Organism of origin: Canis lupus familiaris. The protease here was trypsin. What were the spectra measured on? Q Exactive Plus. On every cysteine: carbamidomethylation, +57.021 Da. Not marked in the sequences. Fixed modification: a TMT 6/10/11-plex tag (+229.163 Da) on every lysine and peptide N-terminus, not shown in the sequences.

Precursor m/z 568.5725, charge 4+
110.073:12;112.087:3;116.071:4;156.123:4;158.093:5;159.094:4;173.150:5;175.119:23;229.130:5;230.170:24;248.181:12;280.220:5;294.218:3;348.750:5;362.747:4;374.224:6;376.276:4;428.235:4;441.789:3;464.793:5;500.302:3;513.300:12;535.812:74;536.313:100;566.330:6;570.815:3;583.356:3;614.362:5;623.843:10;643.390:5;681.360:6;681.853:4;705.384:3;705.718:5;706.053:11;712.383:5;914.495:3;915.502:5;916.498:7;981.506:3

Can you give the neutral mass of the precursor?
2270.261 Da, i.e. (m/z − 1.00728) × 4.

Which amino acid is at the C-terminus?
Arginine [R].

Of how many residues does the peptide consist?
13 residues.

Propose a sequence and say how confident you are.
  KHWN(+0.98)DCKPALSAR	98%

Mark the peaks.
175.12 y1
614.36 y6
566.33 y8++
623.84 y9++
681.36 y10++
294.22 b1++
362.75 b2++
513.30 b4++
570.82 b5++
158.09 y1-NH3
229.13 y2-NH3
110.07 H immonium
112.09 R-NH3 immonium
159.09 W immonium
230.17 intact tag

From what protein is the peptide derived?
Histidine-rich glycoprotein (FETUB, A0A8C0NY37), residues 254 to 266 (shared; other genes: 2).

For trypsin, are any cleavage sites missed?
Yes: after K1 (1 in all).

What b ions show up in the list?
b1, b2, b4 and b5.